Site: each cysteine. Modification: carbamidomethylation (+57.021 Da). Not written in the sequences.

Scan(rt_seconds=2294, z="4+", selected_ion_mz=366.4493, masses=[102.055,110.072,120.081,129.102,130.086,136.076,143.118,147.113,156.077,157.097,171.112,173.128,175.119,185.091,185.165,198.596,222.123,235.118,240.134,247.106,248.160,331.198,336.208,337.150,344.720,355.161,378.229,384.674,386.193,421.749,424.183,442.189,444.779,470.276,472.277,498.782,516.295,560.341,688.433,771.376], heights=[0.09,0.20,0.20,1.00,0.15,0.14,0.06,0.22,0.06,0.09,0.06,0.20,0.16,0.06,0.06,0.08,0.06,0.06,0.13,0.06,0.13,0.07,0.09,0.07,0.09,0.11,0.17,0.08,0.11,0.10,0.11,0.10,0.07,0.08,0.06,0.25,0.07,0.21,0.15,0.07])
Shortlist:
* EKDSDSLKAQLTK - 0.90
Modified residues: none
Precursor error: +0.4 ppm
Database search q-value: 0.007
Peak labels: 102.055 is a1 | 129.102 is y1-H2O | 130.086 is y1-NH3 | 147.113 is y1 | 240.134 is b2-H2O | 248.160 is y2 | 336.208 is y6-NH3++ | 344.720 is y6++ | 355.161 is b3-H2O | 442.189 is b4-H2O | 444.779 is y8++ | 472.277 is y4-NH3 | 560.341 is y5 | 688.433 is y6

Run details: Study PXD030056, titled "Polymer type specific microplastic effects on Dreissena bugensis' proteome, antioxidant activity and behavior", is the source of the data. Material from Dreissena rostriformis bugensis was analysed. Recorded for this sample: material: digestive gland. Proteolytic enzyme: trypsin. The instrument was Q Exactive HF-X.